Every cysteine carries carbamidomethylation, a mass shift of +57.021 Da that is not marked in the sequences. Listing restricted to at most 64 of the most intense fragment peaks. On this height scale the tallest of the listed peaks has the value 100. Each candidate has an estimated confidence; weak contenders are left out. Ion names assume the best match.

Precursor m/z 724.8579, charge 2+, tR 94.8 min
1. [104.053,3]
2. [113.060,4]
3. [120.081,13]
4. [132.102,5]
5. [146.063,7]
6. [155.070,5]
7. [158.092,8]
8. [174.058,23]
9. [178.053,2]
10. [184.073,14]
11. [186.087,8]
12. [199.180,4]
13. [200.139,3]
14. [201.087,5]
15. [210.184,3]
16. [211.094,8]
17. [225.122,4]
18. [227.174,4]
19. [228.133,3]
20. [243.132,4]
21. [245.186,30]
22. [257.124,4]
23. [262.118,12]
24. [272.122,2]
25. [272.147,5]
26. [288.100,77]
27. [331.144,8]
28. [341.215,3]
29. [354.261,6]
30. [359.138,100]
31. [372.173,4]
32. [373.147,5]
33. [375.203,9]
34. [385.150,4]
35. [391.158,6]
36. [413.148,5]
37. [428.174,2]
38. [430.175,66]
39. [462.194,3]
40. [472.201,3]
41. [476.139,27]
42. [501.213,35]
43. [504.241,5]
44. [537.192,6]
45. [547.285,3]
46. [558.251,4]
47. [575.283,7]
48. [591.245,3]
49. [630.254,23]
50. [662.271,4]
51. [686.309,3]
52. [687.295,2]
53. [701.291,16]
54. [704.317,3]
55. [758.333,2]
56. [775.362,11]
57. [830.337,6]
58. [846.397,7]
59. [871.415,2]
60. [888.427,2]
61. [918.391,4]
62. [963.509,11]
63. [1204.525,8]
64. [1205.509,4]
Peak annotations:
m/z 132.102: y(1)
m/z 245.186: y(2)
m/z 174.058: b(1)
m/z 288.100: b(2)
m/z 359.138: b(3)
m/z 430.175: b(4)
m/z 501.213: b(5)
m/z 630.254: b(6)
m/z 701.291: b(7)
m/z 830.337: b(8)
m/z 1204.525: b(11)
m/z 227.174: y(2)-H2O
m/z 413.148: b(4)-NH3
m/z 146.063: a(1)
m/z 331.144: a(3)
m/z 158.092: int. NA-CO
m/z 186.087: int. NA
m/z 200.139: int. NI-CO
m/z 201.087: int. AE
m/z 228.133: int. NI
m/z 257.124: int. NAA
m/z 262.118: int. FN
m/z 272.122: int. AAE
m/z 341.215: int. NIL
m/z 373.147: int. EFN-H2O
m/z 375.203: int. FNI
m/z 391.158: int. EFN
m/z 462.194: int. AEFN
m/z 504.241: int. EFNI
m/z 104.053: Imm-M
m/z 120.081: Imm-F
Call: [+42.0106]-MNAAAEAEFNILL
Reliability: 0.99
Modifications: acetylation on the N-terminus | Elemental formula: C64H101N15O21S | Error: -0.3 ppm | Share of listed intensity explained: 74% | Backbone bonds with an ion: 10 of 12 | Source protein: Nicotinamide phosphoribosyltransferase (Nampt, Q99KQ4) | Residues: 1-13 | Precursor neutral mass: 1447.701 Da

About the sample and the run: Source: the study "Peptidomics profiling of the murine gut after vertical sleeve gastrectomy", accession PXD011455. The sample is from Mus musculus. Recorded for this sample: extract: 80% acetonitrile supernatant, HLB solid phase extraction, reduced and alkylated peptides. Prep note: protease digestion skipped. Instrument for these spectra: Q Exactive.